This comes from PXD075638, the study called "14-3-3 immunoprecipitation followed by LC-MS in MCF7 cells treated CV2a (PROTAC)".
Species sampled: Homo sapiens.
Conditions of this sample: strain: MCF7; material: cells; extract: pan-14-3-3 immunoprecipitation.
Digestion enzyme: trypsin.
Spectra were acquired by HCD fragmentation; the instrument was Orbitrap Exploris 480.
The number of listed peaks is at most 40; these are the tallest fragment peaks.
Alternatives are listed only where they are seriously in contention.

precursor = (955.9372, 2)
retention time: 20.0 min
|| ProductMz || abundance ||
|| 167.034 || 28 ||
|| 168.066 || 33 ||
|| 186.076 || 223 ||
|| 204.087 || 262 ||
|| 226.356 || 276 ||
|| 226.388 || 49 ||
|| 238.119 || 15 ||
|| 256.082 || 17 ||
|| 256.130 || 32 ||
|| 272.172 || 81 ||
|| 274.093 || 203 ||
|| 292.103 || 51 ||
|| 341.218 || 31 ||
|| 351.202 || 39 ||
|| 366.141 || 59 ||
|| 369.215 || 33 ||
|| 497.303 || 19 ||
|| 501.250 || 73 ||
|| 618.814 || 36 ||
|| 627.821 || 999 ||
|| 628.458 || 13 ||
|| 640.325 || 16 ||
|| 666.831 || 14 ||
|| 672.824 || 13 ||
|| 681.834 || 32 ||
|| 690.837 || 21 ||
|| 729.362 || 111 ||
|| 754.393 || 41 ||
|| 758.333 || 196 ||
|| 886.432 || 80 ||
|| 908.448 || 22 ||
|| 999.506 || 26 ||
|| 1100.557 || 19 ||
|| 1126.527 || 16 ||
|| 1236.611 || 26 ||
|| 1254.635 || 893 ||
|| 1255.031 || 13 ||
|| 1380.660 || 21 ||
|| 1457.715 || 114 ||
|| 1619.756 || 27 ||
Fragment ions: ox HexNAc-2H2O (168.066) | ox HexNAc-H2O (186.076) | ox HexNAc (204.087) | b3-H2O (238.119) | b3 (256.130) | ox NeuAc-H2O (274.093) | ox NeuAc (292.103) | a4 (341.218) | b4-H2O (351.202) | ox HexHexNAc (366.141) | b4 (369.215) | b5 (497.303) | y4 (501.250) | Y0²⁺ (627.821) | Y1²⁺ (729.362) | b7 (754.393) | y6 (758.333) | y7 (886.432) | y8 (999.506) | y9 (1100.557) | Y0 (1254.635) | Y1 (1457.715)
Potential peptides:
- GPT(+656.23)IKPC(+57.02)PPC(+57.02)K, 90%
Calculated monoisotopic mass: 1909.8537 Da
Error: +3.2 ppm
Matched intensity: 83%
Cleavages seen: 5 of 10